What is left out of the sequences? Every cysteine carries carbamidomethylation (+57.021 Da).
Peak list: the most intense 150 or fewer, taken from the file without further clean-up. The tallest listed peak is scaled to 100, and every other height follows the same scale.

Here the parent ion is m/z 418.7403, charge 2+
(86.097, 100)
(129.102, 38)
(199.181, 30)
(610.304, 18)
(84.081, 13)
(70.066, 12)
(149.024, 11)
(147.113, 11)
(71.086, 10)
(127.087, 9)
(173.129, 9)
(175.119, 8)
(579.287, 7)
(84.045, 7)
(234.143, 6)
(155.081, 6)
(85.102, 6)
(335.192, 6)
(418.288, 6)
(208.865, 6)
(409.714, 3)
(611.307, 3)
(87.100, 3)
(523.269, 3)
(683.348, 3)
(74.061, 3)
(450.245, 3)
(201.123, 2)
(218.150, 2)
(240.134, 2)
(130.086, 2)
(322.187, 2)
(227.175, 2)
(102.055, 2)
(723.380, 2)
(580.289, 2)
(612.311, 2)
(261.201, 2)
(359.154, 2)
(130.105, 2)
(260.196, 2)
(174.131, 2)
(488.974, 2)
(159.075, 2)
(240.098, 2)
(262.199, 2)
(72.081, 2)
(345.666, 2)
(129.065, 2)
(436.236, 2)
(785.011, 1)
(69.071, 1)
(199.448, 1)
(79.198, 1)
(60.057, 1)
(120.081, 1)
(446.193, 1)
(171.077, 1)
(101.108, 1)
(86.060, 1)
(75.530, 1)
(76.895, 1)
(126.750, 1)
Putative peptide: ILSSTTSK (99%)
Mass error: +1.1 ppm; Source protein: IF rod domain-containing protein (INA, A0ABI7W069); Protein's organism: Felis catus
Assigned peaks: 74.061 imm T; 84.081 imm K-NH3; 86.097 imm L/I; 87.100 imm L/I M+1; 101.108 imm K; 129.102 y1-H2O; 130.086 y1-NH3; 130.105 y1-H2O M+1; 147.113 y1; 173.129 internal LS-CO; 174.131 internal LS-CO M+1; 199.181 a2; 201.123 internal LS; 227.175 b2; 234.143 y2; 335.192 y3; 436.236 y4; 523.269 y5; 610.304 y6; 611.307 y6 M+1; 612.311 y6 M+2; 723.380 y7

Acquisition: In terms of species, the sample is from Felis catus. The sample: material: brain tissue; health: healthy. The proteins had been digested by trypsin. Measured on Q Exactive HF (HCD).